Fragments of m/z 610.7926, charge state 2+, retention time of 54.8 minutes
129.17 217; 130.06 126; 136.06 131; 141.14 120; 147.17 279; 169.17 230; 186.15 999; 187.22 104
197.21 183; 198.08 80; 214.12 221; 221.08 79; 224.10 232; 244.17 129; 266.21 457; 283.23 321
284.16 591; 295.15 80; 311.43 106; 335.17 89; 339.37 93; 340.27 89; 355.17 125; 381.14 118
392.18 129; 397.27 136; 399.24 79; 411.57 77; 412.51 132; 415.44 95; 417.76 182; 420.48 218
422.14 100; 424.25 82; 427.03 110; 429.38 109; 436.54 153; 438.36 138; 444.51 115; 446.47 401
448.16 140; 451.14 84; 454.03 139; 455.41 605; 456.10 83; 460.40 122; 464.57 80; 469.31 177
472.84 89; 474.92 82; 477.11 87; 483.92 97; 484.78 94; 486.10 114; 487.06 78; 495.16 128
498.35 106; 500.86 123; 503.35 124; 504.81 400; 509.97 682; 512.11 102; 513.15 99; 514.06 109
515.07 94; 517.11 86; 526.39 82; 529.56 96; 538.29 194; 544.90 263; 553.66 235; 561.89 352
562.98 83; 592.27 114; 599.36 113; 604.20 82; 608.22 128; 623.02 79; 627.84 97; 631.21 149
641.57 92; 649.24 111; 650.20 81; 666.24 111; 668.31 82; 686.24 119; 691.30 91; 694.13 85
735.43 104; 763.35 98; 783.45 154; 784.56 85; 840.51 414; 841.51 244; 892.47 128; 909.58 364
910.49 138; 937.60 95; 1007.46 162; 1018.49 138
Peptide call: NVS[+79.9663]GPSTTLHK (prob. 0.99)
Elemental formula: C48H82N15O20P
Theoretical neutral mass: 1219.5598 Da
Precursor mass error: +8.9 ppm
Bonds covered: 8 of 10
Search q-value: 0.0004
Taxon: Saccharomyces cerevisiae
Order not fixed by the main ion series: N1-V2, P5-S6
Assigned peaks: 186.15 a2, 455.41 y9-H3PO4^2, 284.16 y2, 266.21 y2-H2O, 840.51 y8, 909.58 y9-H3PO4, 561.89 precursor-H3PO4^2, 283.23 b3-H3PO4, 147.17 y1, 841.51 y8+i, 214.12 b2, 1007.46 y9, 783.45 y7, 910.49 y9-H3PO4+i, 397.27 y3, 381.14 b3, 599.36 y5, 498.35 y4, 784.56 y7+i, 604.20 b6-H2O

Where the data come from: Organism of origin: Saccharomyces cerevisiae. Cleavage enzyme: trypsin. MS/MS acquired on Orbitrap Fusion Lumos. MS2 resolution: low (0.5 m/z tolerance).